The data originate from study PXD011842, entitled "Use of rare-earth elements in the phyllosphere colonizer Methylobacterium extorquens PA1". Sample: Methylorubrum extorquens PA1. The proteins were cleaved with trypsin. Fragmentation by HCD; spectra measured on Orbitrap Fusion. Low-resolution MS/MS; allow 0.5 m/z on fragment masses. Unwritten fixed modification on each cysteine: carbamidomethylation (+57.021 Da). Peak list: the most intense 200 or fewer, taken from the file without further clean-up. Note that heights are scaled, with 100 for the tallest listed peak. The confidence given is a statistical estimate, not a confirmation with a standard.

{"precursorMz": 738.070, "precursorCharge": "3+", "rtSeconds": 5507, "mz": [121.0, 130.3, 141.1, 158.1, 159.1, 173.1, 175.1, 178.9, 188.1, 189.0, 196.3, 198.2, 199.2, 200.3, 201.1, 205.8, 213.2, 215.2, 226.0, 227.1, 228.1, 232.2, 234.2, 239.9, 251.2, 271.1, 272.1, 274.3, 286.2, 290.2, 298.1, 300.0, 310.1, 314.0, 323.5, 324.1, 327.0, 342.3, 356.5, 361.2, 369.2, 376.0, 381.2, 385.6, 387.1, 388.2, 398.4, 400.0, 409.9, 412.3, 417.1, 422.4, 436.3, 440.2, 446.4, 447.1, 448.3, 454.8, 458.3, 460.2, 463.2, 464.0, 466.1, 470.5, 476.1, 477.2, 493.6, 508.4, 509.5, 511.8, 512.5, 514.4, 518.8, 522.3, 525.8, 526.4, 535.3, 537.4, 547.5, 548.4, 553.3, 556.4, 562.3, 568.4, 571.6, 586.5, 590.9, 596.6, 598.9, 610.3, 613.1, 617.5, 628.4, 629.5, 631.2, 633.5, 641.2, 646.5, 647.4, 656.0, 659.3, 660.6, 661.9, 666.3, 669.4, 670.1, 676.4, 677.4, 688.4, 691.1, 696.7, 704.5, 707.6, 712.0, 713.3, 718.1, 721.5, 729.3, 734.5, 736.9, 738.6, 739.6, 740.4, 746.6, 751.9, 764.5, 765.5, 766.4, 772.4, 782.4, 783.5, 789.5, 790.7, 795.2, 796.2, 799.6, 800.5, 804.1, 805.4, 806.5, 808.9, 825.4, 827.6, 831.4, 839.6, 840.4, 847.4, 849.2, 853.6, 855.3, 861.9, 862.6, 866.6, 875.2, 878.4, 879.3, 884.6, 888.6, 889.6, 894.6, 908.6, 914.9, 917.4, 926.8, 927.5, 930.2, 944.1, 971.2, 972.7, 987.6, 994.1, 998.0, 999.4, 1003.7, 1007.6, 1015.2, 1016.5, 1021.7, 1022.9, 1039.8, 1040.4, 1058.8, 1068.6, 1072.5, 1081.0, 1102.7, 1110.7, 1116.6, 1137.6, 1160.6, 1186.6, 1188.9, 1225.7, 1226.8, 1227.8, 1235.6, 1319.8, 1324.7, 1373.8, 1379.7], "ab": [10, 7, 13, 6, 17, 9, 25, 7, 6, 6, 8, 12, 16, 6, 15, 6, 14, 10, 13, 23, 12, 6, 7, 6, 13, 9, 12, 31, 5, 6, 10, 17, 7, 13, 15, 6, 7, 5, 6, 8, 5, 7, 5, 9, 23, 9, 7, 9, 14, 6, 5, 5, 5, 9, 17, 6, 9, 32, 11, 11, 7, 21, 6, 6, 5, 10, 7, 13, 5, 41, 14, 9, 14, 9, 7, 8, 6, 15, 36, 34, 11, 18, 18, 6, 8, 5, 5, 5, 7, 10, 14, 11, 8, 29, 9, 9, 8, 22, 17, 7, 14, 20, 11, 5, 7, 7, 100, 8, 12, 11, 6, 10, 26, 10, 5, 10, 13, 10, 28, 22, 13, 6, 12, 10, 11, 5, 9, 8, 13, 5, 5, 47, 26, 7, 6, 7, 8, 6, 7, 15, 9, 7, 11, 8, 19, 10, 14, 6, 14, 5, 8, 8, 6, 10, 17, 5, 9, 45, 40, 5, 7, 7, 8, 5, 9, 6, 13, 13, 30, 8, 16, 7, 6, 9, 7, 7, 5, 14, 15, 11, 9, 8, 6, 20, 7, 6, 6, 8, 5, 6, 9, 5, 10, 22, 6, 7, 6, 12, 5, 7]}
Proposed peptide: LIADQQAVSLADVVLNNSSVR
Estimated confidence: near certain, 99%
PTMs: none; Calculated mass: 2211.1859 Da; Share of listed intensity explained: 18%; Backbone bonds with an ion: 13 of 20; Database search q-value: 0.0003
Explained peaks: y1 at 175.1, y2 at 274.3, y3 at 361.2, y4 at 448.3, y5 at 562.3, b6 at 669.4, y6 at 676.4, y6 13C at 677.4, b7 at 740.4, y7 at 789.5, y7 13C at 790.7, b8 at 839.6, b8 13C at 840.4, y8 at 888.6, y9 at 987.6, b10-H2O at 1021.7, y10 at 1102.7, b11 at 1110.7, b12 at 1225.7, y13 at 1373.8